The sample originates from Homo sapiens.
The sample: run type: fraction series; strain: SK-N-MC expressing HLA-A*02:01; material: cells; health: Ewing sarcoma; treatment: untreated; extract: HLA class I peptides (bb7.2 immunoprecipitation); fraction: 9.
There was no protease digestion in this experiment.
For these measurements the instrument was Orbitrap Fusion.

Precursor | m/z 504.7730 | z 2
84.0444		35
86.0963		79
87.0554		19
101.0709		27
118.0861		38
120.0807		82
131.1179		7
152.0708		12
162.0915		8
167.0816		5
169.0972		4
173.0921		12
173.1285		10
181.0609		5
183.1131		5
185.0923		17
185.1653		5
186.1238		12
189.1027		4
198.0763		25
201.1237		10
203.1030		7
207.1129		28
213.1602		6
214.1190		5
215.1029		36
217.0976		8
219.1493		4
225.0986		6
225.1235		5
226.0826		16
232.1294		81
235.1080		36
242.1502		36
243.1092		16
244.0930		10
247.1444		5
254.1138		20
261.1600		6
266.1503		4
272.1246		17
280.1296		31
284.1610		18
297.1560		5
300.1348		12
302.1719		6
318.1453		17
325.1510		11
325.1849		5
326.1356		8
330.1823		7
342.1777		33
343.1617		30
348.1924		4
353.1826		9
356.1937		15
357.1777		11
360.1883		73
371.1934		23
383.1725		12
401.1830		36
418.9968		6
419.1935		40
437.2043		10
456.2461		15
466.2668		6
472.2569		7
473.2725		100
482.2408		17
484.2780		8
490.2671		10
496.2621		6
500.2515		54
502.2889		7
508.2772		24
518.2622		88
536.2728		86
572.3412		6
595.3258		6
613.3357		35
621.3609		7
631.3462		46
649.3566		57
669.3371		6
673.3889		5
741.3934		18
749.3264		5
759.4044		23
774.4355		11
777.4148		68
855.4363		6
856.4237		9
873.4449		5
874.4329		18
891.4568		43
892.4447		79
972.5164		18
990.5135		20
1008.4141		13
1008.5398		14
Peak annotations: 84.0444 -> immonium Q-NH3, 86.0963 -> immonium L/I, 87.0554 -> immonium N, 101.0709 -> immonium Q, 118.0861 -> y1, 120.0807 -> immonium F, 173.1285 -> int. TV-CO, 183.1131 -> int. TV-H2O, 185.0923 -> int. TT-H2O, 185.1653 -> int. VI-CO, 201.1237 -> int. TV, 203.1030 -> int. TT, 207.1129 -> a2, 213.1602 -> int. VI, 214.1190 -> y2-H2O, 215.1029 -> y2-NH3, 217.0976 -> b2-H2O, 232.1294 -> y2, 235.1080 -> b2, 242.1502 -> int. IQ, 243.1092 -> int. QN, 284.1610 -> int. TTV-H2O, 302.1719 -> int. TTV, 318.1453 -> b3-H2O, 342.1777 -> y3-H2O, 343.1617 -> y3-NH3, 356.1937 -> int. IQN, 360.1883 -> y3, 419.1935 -> b4-H2O, 437.2043 -> b4, 456.2461 -> y4-NH3, 473.2725 -> y4, 496.2621 -> precursor-NH3^2, 508.2772 -> a5, 518.2622 -> b5-H2O, 536.2728 -> b5, 572.3412 -> y5, 621.3609 -> a6, 631.3462 -> b6-H2O, 649.3566 -> b6, 673.3889 -> y6, 759.4044 -> b7-H2O, 774.4355 -> y7, 777.4148 -> b7, 873.4449 -> b8-H2O, 874.4329 -> b8-NH3, 891.4568 -> b8, 1008.5398 -> precursor
Putative peptide: FSTTVIQNV (confident)
Precursor error: +2.7 ppm; Backbone bonds with an ion: 7 of 8; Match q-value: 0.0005; Species: Homo sapiens